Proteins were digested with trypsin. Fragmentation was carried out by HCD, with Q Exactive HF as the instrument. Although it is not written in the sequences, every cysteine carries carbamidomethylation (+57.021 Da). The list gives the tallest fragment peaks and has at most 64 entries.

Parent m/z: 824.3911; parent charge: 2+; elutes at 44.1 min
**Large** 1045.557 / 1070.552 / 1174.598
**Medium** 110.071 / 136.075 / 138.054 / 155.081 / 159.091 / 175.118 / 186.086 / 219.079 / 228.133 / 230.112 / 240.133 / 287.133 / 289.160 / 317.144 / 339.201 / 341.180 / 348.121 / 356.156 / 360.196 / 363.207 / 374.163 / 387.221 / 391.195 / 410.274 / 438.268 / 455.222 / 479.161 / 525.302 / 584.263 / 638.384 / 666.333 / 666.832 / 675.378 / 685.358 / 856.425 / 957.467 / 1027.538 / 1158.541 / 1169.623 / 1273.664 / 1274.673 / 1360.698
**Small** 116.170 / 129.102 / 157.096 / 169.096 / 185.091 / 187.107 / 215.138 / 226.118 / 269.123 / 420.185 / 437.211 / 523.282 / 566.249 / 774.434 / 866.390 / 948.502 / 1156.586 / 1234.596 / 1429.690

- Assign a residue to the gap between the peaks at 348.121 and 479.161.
  Gap 131.040: methionine (M), residue mass 131.040.

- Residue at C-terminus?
  Arginine (R).

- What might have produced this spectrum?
  1) AM(ox)EMVLTGNPIDANR	99%

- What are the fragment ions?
  155.08 b2-CH4SO+; 175.12 y1+; 219.08 b2+; 269.12 int(GNP); 289.16 y2+; 348.12 b3+; 360.20 y3+; 391.20 y7-H2O++; 479.16 b4+; 685.36 y6+; 856.43 y8+; 957.47 y9+; 1070.55 y10+; 1169.62 y11+; 1429.69 y13+

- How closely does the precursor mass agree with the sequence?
  Expected m/z 824.3951; deviation -4.8 ppm.